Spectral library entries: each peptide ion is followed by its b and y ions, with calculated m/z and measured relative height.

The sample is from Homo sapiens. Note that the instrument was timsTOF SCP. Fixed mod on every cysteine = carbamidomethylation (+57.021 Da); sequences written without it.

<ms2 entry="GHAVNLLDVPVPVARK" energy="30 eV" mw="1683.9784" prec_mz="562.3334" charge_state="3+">
<msms>
  <pt MZ="570.372" i="100" ion="y(5)"/>
  <pt MZ="479.236" i="38" ion="b(5)"/>
  <pt MZ="592.320" i="30" ion="b(6)"/>
  <pt MZ="296.664" i="30" ion="b(6)^2"/>
  <pt MZ="820.431" i="25" ion="b(8)"/>
  <pt MZ="766.493" i="24" ion="y(7)"/>
  <pt MZ="266.125" i="24" ion="b(3)"/>
  <pt MZ="383.750" i="23" ion="y(7)^2"/>
  <pt MZ="433.285" i="23" ion="y(8)^2"/>
  <pt MZ="603.882" i="22" ion="y(11)^2"/>
  <pt MZ="490.798" i="21" ion="y(9)^2"/>
  <pt MZ="285.690" i="21" ion="y(5)^2"/>
  <pt MZ="508.780" i="20" ion="b(10)^2"/>
  <pt MZ="705.404" i="20" ion="b(7)"/>
  <pt MZ="410.719" i="19" ion="b(8)^2"/>
  <pt MZ="865.562" i="17" ion="y(8)"/>
  <pt MZ="919.500" i="16" ion="b(9)"/>
  <pt MZ="669.441" i="15" ion="y(6)"/>
  <pt MZ="980.589" i="15" ion="y(9)"/>
  <pt MZ="460.253" i="14" ion="b(9)^2"/>
  <pt MZ="745.956" i="13" ion="y(14)^2"/>
  <pt MZ="365.193" i="10" ion="b(4)"/>
  <pt MZ="374.251" i="7" ion="y(3)"/>
  <pt MZ="473.319" i="3" ion="y(4)"/>
  <pt MZ="152.111" i="2" ion="y(2)^2"/>
</msms>
</ms2>

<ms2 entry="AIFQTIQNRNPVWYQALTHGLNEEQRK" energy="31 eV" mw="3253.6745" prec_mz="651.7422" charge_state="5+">
<msms>
  <pt MZ="843.932" i="100" ion="y(14)^2"/>
  <pt MZ="691.881" i="82" ion="b(12)^2"/>
  <pt MZ="561.303" i="76" ion="b(5)"/>
  <pt MZ="762.400" i="76" ion="y(13)^2"/>
  <pt MZ="642.346" i="75" ion="b(11)^2"/>
  <pt MZ="662.852" i="73" ion="y(11)^2"/>
  <pt MZ="606.310" i="69" ion="y(10)^2"/>
  <pt MZ="936.971" i="69" ion="y(15)^2"/>
  <pt MZ="698.371" i="67" ion="y(12)^2"/>
  <pt MZ="460.255" i="65" ion="b(4)"/>
  <pt MZ="560.315" i="59" ion="y(4)"/>
  <pt MZ="593.820" i="56" ion="b(10)^2"/>
  <pt MZ="555.786" i="55" ion="y(9)^2"/>
  <pt MZ="986.505" i="55" ion="y(16)^2"/>
  <pt MZ="803.401" i="54" ion="y(6)"/>
  <pt MZ="689.358" i="53" ion="y(5)"/>
  <pt MZ="332.197" i="51" ion="b(3)"/>
  <pt MZ="431.272" i="45" ion="y(3)"/>
  <pt MZ="973.506" i="45" ion="y(8)"/>
  <pt MZ="536.799" i="37" ion="b(9)^2"/>
</msms>
</ms2>

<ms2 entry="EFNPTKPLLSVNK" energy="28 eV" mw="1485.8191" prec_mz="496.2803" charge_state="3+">
<msms>
  <pt MZ="548.840" i="100" ion="y(10)^2"/>
  <pt MZ="605.861" i="95" ion="y(11)^2"/>
  <pt MZ="447.256" i="85" ion="y(4)"/>
  <pt MZ="360.224" i="67" ion="y(3)"/>
  <pt MZ="277.118" i="62" ion="b(2)"/>
  <pt MZ="449.790" i="60" ion="y(8)^2"/>
  <pt MZ="679.396" i="55" ion="y(12)^2"/>
  <pt MZ="385.742" i="54" ion="y(7)^2"/>
  <pt MZ="261.156" i="51" ion="y(2)"/>
  <pt MZ="391.161" i="50" ion="b(3)"/>
  <pt MZ="999.620" i="49" ion="y(9)"/>
  <pt MZ="770.477" i="48" ion="y(7)"/>
  <pt MZ="673.424" i="43" ion="y(6)"/>
  <pt MZ="488.214" i="42" ion="b(4)"/>
  <pt MZ="898.572" i="40" ion="y(8)"/>
  <pt MZ="613.843" i="39" ion="b(11)^2"/>
  <pt MZ="560.340" i="38" ion="y(5)"/>
</msms>
</ms2>